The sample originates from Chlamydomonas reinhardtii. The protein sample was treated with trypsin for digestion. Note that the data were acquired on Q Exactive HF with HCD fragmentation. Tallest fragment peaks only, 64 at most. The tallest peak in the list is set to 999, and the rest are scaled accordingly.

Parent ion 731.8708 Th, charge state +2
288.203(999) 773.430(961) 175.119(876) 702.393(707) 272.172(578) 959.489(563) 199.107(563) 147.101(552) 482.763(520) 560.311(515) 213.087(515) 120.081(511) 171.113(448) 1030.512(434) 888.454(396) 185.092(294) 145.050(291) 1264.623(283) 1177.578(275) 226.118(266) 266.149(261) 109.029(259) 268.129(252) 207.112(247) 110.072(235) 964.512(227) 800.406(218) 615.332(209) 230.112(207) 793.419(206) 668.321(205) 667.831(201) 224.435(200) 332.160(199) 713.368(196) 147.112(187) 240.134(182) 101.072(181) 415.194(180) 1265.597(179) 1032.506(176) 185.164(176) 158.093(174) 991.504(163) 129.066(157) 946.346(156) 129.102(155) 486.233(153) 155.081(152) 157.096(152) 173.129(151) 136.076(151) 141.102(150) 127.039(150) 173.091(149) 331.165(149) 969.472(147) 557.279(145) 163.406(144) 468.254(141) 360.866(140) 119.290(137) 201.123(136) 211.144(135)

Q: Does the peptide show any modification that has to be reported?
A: No modification to report.

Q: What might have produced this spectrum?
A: TPSFAADAPAPVYR
Match confidence: 0.99

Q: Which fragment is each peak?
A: 120.081 (immonium F); 136.076 (immonium Y); 158.093 (y(1)-NH3); 171.113 (a(2)); 175.119 (y(1)); 199.107 (b(2)); 240.134 (internal-APA); 266.149 (internal-PAP); 268.129 (b(3)-H2O); 332.160 (internal-PSF); 415.194 (b(4)-H2O); 486.233 (b(5)-H2O); 557.279 (b(6)-H2O); 702.393 (y(6)); 773.430 (y(7)); 888.454 (y(8)); 959.489 (y(9)); 1030.512 (y(10)); 1177.578 (y(11)); 1264.623 (y(12))

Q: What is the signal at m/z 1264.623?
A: The identity of the m/z 1264.623 peak is y(12): the last 12 residues (SFAADAPAPVYR), charge 1+.

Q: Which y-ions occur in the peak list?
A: y1, y6, y7, y8, y9, y10, y11 and y12.